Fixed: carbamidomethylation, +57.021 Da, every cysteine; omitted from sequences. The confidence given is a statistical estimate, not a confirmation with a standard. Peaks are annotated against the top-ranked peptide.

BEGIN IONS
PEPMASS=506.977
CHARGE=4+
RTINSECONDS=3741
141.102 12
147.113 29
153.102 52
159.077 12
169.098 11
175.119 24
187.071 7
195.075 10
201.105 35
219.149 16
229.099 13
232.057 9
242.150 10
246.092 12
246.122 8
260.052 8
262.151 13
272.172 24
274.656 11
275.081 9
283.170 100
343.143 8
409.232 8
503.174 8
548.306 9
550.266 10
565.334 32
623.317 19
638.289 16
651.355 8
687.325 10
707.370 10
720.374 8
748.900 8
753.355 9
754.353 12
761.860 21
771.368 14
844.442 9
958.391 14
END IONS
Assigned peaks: 175.119: y1 +R | 272.172: y2 +P | 565.334: y4 +HR | 283.170: y4²⁺ | 761.860: y12²⁺ | 229.099: b2 +PM | 343.143: b3 +N | 503.174: b4 +C | 548.306: y4-NH3 | 274.656: y4-NH3²⁺ | 753.355: y12-NH3²⁺ | 201.105: a2 | 246.092: MN internal | 275.081: NC internal
Peptide call: PMNCPGHCLMFDHRPR, 90%
Elemental formula: C84H129N29O22S4
Calculated monoisotopic mass: 2023.8750 Da
Cleavages seen: 6 of 15
Protein match: Threonine--tRNA ligase 1, cytoplasmic (TARS1, P26639)
Residues: 410-425
Neutral mass: 2023.879 Da
Stretches of unproven order: P1-M2, P5-D12, H13-R14

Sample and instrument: Species: Homo sapiens. The sample: material: cell line; strain: COV318. The sample was digested using trypsin. Which fragmentation method? HCD.